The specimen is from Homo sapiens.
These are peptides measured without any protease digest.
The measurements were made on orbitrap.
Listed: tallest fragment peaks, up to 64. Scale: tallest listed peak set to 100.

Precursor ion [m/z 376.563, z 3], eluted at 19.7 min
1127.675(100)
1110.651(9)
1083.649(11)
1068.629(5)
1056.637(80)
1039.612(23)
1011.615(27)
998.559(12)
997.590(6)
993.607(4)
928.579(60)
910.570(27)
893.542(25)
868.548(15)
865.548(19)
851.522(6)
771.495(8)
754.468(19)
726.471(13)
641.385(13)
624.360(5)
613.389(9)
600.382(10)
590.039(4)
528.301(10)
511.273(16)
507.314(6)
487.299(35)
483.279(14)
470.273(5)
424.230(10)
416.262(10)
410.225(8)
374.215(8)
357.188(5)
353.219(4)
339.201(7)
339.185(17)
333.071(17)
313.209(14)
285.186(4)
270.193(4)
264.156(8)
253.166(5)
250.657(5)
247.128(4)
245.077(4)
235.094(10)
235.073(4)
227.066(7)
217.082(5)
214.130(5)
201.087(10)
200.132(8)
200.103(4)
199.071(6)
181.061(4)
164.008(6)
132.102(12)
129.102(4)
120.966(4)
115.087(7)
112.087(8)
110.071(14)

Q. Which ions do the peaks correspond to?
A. y3 +RQA 374.215 | y4 +L 487.299 | y5 +I 600.382 | b2 +RR 313.209 | b3++ +N 214.130 | b4 +T 528.301 | b5 +I 641.385 | b6 +L 754.468 | b7 +R 910.570 | y2-H2O 200.103 | y2-NH3 201.087 | y3-NH3 357.188 | y4-NH3 470.273 | b3-NH3 410.225 | b4-NH3 511.273 | b5-NH3 624.360 | b7-NH3 893.542 | a5 613.389 | a6 726.471 | precursor 1127.675 | R-NH3 immonium 112.087

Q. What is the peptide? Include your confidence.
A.
1. RRNTILRQA [confident]

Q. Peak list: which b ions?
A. b2, b3, b4, b5, b6 and b7.

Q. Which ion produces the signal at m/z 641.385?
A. m/z 641.385 is due to b5, that is, the first 5 residues (RRNTI), charge 1+.

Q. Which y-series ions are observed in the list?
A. y3, y4 and y5.

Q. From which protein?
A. Large ribosomal subunit protein uL4 (RPL4, P36578), residues 336 to 344.